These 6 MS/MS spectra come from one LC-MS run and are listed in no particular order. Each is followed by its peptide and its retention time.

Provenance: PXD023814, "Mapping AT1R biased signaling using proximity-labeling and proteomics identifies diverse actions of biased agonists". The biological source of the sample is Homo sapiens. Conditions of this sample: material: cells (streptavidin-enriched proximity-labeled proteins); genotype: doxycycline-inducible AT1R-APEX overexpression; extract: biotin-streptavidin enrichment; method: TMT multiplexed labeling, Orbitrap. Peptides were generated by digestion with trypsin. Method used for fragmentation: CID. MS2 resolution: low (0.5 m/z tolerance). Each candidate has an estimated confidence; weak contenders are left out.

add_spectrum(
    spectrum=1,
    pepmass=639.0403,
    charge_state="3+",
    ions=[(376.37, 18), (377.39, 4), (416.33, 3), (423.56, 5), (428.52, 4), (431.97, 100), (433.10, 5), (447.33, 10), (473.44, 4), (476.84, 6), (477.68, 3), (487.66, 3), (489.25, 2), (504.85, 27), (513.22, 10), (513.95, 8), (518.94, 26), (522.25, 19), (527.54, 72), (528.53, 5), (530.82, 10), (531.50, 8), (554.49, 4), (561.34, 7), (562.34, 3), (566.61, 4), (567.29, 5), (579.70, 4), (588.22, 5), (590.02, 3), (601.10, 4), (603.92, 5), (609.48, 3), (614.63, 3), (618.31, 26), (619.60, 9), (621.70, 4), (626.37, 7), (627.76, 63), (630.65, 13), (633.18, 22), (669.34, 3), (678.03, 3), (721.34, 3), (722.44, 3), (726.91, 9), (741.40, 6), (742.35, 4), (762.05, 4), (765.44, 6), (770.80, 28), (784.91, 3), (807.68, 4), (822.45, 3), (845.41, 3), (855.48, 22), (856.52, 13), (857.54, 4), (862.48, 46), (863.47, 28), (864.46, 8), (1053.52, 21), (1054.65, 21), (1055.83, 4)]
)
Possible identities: {"[+229.1629]-ALLVDNPTPFGNAK[+229.1629]": 0.99}
Interpreted peaks: 376.37 y1, 447.33 y2, 561.34 y3, 618.31 y4, 765.44 y5, 862.48 y6, 431.97 y6^2, 530.82 y8^2, 626.37 b4, 741.40 b5, 855.48 b6, 476.84 b7^2, 1053.52 b8, 527.54 b8^2, 770.80 b13^2, 845.41 y6-NH3, 522.25 y8-NH3^2 or y8-H2O^2, 633.18 precursor-H2O^3, 377.39 y1 isotope, 562.34 y3 isotope, 856.52 b6 isotope, 863.47 y6 isotope
RT: 54.6 min

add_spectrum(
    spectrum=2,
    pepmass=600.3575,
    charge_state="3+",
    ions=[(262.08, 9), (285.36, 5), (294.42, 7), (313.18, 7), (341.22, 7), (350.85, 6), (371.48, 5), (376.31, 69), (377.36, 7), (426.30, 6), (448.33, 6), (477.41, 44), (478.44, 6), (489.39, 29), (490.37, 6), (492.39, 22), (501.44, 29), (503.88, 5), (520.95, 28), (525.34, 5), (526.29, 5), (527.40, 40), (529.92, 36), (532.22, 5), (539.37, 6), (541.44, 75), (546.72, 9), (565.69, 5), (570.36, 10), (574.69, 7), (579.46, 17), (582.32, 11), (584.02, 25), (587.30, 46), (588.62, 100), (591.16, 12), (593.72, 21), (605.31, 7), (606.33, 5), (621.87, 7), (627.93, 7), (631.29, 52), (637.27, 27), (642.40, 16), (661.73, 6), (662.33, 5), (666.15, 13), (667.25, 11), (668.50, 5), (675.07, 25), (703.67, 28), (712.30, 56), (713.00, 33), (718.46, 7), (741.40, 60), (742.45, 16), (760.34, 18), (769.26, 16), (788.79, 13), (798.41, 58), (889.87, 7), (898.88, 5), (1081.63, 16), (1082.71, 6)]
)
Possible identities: {"[+229.1629]-QANVVGPWIQTK[+229.1629]": 0.99}
Interpreted peaks: 376.31 y1, 477.41 y2, 605.31 y3, 718.46 y4, 501.44 y6^2, 529.92 y7^2, 579.46 y8^2, 642.40 b4, 741.40 b5, 798.41 b6, 448.33 b7^2, 1081.63 b8, 541.44 b8^2, 712.30 b11^2, 492.39 y6-H2O^2, 520.95 y7-H2O^2, 570.36 y8-H2O^2, 525.34 b3-H2O, 526.29 b3-NH3, 703.67 b11-H2O^2, 377.36 y1 isotope, 478.44 y2 isotope, 742.45 b5 isotope, 1082.71 b8 isotope
RT: 43.1 min

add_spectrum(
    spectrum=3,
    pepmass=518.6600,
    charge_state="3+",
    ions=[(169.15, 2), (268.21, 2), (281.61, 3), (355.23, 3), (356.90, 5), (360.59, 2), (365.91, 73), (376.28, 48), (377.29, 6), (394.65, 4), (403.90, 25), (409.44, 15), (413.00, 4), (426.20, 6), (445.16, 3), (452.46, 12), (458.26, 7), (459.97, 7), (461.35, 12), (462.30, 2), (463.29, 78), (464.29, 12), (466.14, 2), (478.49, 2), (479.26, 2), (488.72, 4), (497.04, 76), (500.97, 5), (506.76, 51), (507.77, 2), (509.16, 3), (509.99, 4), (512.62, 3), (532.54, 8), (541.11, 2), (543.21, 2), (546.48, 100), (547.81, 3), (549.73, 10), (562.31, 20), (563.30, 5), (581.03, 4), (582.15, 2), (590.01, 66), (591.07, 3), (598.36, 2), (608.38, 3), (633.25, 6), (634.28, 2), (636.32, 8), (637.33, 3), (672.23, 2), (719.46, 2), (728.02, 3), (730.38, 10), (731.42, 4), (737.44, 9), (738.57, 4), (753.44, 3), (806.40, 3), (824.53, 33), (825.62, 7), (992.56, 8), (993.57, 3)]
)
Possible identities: {"[+229.1629]-PVPITSPAVSK[+229.1629]": 0.99}
Interpreted peaks: 376.28 y1, 463.29 y2, 562.31 y3, 281.61 y3^2, 730.38 y5, 365.91 y5^2, 409.44 y6^2, 426.20 b2, 636.32 b4, 737.44 b5, 824.53 b6, 461.35 b7^2, 992.56 b8, 497.04 b8^2, 546.48 b9^2, 590.01 b10^2, 719.46 b5-H2O, 403.90 b6-H2O^2, 452.46 b7-H2O^2, 377.29 y1 isotope, 464.29 y2 isotope, 563.30 y3 isotope, 637.33 b4 isotope, 731.42 y5 isotope, 738.57 b5 isotope, 825.62 b6 isotope, 993.57 b8 isotope
RT: 33.7 min

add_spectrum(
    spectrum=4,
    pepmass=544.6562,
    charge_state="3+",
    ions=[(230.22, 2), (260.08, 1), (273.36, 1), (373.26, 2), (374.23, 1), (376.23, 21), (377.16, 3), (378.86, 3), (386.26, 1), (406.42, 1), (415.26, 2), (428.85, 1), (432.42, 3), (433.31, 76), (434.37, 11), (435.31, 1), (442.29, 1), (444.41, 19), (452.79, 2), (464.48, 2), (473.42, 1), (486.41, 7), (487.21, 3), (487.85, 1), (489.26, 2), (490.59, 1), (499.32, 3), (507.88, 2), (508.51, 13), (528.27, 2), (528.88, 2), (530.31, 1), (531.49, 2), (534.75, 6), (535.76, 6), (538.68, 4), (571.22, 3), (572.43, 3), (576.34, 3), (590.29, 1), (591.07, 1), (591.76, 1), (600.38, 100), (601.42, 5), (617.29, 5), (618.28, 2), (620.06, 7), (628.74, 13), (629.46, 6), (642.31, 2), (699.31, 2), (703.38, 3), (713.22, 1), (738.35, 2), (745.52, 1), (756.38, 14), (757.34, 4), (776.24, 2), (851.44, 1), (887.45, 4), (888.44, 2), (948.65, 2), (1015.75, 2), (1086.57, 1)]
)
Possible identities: {"[+229.1629]-IVEAGGMQALGK[+229.1629]": 0.99}
Interpreted peaks: 376.23 y1, 433.31 y2, 617.29 y4, 373.26 y5^2, 571.22 b3, 756.38 b6, 378.86 b6^2, 887.45 b7, 444.41 b7^2, 508.51 b8^2, 1086.57 b9, 600.38 b10^2, 628.74 b11^2, 415.26 y2-H2O, 499.32 b8-H2O^2, 534.75 b9-H2O^2, 538.68 precursor-H2O^3, 377.16 y1 isotope, 434.37 y2 isotope, 618.28 y4 isotope, 757.34 b6 isotope, 888.44 b7 isotope
RT: 39.8 min

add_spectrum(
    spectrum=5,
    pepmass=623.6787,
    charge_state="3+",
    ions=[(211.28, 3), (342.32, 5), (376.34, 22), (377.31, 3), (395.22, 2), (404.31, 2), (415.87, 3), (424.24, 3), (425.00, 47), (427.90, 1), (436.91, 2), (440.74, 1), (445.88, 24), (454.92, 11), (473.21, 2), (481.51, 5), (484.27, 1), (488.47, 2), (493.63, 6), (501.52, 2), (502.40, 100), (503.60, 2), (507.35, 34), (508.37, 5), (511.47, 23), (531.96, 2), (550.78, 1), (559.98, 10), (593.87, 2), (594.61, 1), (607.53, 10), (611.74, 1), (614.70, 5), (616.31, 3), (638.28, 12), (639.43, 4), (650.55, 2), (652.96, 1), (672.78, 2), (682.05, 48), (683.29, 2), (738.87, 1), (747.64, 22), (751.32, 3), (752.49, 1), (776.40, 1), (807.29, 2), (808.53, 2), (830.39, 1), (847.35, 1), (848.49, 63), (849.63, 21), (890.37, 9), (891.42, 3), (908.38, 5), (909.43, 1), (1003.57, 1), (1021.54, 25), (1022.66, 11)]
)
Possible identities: {"[+229.1629]-GTSSSSATLPLMMK[+229.1629]": 0.99}
Interpreted peaks: 507.35 y2, 638.28 y3, 751.32 y4, 848.49 y5, 425.00 y5^2, 481.51 y6^2, 908.38 b8, 454.92 b8^2, 1021.54 b9, 511.47 b9^2, 559.98 b10^2, 616.31 b11^2, 682.05 b12^2, 747.64 b13^2, 395.22 b7-H2O^2, 890.37 b8-H2O, 445.88 b8-H2O^2, 502.40 b9-H2O^2, 607.53 b11-H2O^2, 376.34 y1 or y4^2, 508.37 y2 isotope, 639.43 y3 isotope, 752.49 y4 isotope, 849.63 y5 isotope, 891.42 b8-H2O isotope, 909.43 b8 isotope, 1022.66 b9 isotope
RT: 46.2 min

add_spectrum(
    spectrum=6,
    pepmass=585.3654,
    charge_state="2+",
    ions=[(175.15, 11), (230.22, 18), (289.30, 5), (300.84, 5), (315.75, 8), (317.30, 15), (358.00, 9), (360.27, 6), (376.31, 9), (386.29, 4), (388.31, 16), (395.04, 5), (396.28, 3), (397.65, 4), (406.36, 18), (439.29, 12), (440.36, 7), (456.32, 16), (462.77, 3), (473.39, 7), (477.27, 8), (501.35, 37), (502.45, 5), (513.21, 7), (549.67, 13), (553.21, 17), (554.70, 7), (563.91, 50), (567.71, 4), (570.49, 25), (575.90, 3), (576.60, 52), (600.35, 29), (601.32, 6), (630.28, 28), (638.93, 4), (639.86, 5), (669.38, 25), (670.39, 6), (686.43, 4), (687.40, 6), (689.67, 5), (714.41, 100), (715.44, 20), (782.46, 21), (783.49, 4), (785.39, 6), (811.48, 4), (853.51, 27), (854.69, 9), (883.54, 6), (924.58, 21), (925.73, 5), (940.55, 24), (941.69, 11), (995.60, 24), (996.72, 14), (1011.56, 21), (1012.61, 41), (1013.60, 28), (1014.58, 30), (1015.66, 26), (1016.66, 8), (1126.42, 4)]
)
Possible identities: {"[+229.1629]-SALVNPLAR": 0.99}
Interpreted peaks: 175.15 y1, 456.32 y4, 669.38 y6, 782.46 y7, 853.51 y8, 317.30 b1, 388.31 b2, 501.35 b3, 600.35 b4, 714.41 b5, 811.48 b6, 924.58 b7, 995.60 b8, 439.29 y4-NH3, 553.21 y5-NH3, 289.30 a1, 360.27 a2, 473.39 a3, 686.43 a5, 576.60 precursor-H2O^2, 502.45 b3 isotope, 601.32 b4 isotope, 670.39 y6 isotope, 715.44 b5 isotope, 854.69 y8 isotope, 925.73 b7 isotope, 996.72 b8 isotope
RT: 25.8 min